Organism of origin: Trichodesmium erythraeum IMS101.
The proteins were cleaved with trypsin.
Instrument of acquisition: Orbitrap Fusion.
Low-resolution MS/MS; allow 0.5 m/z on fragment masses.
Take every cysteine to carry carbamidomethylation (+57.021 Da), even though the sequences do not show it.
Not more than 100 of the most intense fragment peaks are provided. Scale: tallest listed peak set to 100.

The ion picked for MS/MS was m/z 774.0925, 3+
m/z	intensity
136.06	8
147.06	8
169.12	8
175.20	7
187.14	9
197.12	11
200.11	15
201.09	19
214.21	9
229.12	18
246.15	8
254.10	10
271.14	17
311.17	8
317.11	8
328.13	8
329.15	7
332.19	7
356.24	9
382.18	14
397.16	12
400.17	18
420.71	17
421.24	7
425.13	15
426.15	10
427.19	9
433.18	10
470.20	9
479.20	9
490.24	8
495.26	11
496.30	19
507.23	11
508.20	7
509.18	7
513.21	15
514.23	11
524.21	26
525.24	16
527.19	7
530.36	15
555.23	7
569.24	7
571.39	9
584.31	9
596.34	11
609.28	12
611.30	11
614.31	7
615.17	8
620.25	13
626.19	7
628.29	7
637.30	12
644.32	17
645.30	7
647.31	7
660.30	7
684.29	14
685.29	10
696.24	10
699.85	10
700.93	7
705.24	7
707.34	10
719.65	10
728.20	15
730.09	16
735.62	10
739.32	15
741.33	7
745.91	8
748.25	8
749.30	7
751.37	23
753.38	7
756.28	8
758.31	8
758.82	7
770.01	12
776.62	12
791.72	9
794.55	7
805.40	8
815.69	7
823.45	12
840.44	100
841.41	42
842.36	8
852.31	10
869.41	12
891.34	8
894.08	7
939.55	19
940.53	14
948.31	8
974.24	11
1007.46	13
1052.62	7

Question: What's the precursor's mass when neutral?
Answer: That works out to 2319.256 Da: (m/z − 1.00728) × 3.

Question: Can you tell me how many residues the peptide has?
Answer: 22 residues.

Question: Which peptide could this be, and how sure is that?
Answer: EAAQITANLNNQLVPVNNVLGK [0.99]

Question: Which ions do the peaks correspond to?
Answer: 147.06 -> y1 | 187.14 -> y2-17 | 201.09 -> b2 | 254.10 -> b3-18 | 317.11 -> y3 | 382.18 -> b4-18 | 400.17 -> b4 | 420.71 -> y8^2 | 495.26 -> b5-18 | 530.36 -> y5 | 596.34 -> b6-18 | 614.31 -> b6 | 644.32 -> y6 | 645.30 -> y6 isotope | 823.45 -> y8-17 | 840.44 -> y8 | 841.41 -> y8 isotope | 939.55 -> y9 | 940.53 -> y9 isotope | 1052.62 -> y10

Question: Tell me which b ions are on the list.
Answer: b2, b4 and b6.

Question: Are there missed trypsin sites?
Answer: The peptide contains none.

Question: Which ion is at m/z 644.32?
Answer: m/z 644.32, ion y6, the last 6 residues (NNVLGK), charge 1+.